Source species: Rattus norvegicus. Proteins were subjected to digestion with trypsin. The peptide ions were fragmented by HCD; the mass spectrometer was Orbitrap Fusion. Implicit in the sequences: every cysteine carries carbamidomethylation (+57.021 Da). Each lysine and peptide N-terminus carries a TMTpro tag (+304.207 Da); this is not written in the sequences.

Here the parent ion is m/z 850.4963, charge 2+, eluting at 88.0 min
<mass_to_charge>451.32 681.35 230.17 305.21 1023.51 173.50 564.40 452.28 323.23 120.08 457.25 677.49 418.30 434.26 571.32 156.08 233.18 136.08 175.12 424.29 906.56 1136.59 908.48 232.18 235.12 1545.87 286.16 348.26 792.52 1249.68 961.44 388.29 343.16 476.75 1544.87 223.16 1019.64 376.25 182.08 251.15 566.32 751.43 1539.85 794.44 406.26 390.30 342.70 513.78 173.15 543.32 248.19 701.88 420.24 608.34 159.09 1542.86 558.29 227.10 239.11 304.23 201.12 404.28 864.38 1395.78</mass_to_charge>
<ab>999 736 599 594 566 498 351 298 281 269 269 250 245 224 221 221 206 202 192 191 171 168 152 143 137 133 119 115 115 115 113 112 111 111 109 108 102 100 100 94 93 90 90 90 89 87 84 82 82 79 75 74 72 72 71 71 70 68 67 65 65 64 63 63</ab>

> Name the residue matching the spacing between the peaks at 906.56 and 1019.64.
With a residue mass of 113.08, leucine or isoleucine (L/I) matches the gap of 113.08.

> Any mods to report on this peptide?
No modifications to list.

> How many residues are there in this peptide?
Peptide length = 9 residues.

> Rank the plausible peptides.
FNDINDILK
Match probability: 0.99

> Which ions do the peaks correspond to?
y1 at 451.32, y2 at 564.40, y3 at 677.49, y4 at 792.52, y5 at 906.56, y6 at 1019.64, b1 at 452.28, b2 at 566.32, b3 at 681.35, b4 at 794.44, b5 at 908.48, b6 at 1023.51, b7 at 1136.59, b8 at 1249.68, a1 at 424.29, internal NDI at 343.16, imm(F) at 120.08, cleaved tag at 305.21

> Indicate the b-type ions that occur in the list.
b1, b2, b3, b4, b5, b6, b7 and b8.

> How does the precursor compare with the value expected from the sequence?
The expected m/z is 850.4974, making the error -1.2 ppm.

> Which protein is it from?
P-type phospholipid transporter (Abca1, A0A8I5ZLK5), residues 1798 to 1806.

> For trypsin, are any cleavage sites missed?
None.